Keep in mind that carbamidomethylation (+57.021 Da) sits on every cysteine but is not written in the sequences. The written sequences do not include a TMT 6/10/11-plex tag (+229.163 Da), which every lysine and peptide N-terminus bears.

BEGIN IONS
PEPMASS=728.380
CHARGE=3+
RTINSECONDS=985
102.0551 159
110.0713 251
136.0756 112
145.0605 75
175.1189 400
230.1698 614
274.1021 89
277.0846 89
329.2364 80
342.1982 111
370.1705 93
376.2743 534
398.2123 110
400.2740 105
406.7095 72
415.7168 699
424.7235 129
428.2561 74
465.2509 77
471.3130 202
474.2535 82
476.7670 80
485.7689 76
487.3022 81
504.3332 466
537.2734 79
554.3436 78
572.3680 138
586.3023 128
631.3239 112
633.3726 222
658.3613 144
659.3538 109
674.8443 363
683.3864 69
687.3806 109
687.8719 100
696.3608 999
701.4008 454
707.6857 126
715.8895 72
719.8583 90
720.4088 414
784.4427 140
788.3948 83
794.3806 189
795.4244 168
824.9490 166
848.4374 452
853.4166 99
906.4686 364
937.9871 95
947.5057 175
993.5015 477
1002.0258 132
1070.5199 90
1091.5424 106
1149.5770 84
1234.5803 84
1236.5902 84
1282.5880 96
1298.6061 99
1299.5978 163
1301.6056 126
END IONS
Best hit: VAATEM[+15.9949]VSGVSGESEQK (confidence 99%)
Mods: oxidation on M6
Calculated mass: 2182.1193 Da
Explained intensity: 45%
Backbone bonds with an ion: 14 of 16
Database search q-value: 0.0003
Protein match: Nuclear valosin-containing protein-like (NVL, A0A8V0YYD7)
Organism: Gallus gallus
Observed mass: 2182.118 Da
Order not fixed by the main ion series: T4-E5, G12-E13
Annotation: y1 +K (376.2743) | y2 +Q (504.3332) | y3 +E (633.3726) | y4 +S (720.4088) | y6 +GE (906.4686) | y7 +S (993.5015) | y9 +GV (1149.5770) | b1 +V (329.2364) | b2 +A (400.2740) | b3 +A (471.3130) | b5 +TE (701.4008) | b6 +M[+15.9949] (848.4374) | b7 +V (947.5057) | b9 +SG (1091.5424) | y2-NH3 (487.3022) | y11-H2O^2+ (659.3538) | b4-H2O (554.3436) | b5-H2O (683.3864) | b6-CH4SO (784.4427) | internal SGE (274.1021) | imm. E (102.0551) | tag ion (230.1698)

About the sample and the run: Sample source (organism): Gallus gallus. Sample details: strain: specific-pathogen-free chicken; material: bursa of Fabricius; fraction: 5. The enzyme used for digestion was trypsin. The fragmentation method was HCD, and the measurements were made on Q Exactive Plus.